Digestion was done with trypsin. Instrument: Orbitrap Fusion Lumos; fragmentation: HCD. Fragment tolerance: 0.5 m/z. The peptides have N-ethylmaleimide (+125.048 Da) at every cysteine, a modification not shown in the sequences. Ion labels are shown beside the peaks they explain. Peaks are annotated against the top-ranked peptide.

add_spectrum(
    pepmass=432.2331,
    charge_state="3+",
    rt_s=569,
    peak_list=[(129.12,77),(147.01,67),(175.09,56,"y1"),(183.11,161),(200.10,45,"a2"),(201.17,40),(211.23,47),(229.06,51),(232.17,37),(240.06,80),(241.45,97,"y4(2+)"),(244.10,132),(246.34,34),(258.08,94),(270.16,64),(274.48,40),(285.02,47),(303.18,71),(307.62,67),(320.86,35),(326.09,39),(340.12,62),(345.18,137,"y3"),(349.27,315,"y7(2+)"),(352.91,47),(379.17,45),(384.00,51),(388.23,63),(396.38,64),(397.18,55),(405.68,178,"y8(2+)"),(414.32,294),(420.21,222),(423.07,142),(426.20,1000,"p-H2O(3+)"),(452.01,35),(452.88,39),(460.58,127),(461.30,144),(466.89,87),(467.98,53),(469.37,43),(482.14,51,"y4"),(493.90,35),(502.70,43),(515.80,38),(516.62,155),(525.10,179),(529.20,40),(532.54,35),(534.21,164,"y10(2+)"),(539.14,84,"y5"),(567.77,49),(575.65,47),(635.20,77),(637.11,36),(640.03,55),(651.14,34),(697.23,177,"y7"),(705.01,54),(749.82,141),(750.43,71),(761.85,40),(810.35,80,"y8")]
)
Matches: {"QVEQLGTGHAVR": "99%"}
Chemical formula: C54H91N19O18
Theoretical neutral mass: 1293.6789 Da
Precursor error: -1.1 ppm
Matched intensity: 38%
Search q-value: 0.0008
Residues whose order the peaks leave open: Q1-V2, E3-Q4, G6-T7, A10-V11